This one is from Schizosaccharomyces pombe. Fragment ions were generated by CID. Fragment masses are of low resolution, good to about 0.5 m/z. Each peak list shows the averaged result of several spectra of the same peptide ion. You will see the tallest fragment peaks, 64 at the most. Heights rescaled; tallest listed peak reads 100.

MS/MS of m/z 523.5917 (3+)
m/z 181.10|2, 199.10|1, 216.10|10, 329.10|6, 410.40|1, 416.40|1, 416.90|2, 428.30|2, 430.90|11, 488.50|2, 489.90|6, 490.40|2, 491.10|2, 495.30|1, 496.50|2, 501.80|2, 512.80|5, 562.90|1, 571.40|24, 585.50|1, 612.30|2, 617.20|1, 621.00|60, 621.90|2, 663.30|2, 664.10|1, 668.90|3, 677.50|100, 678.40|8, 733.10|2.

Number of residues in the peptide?
It contains 13 residues.

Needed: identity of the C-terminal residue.
R (arginine).

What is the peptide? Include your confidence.
- SQIVYFNNSFHGR (confident)

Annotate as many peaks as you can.
489.90: y8^2 | 571.40: y9^2 | 621.00: y10^2 | 677.50: y11^2 | 216.10: b2 | 329.10: b3 | 428.30: b4

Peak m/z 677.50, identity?
m/z 677.50 is assigned as y11^2, that is, the last 11 residues (IVYFNNSFHGR), charge 2+.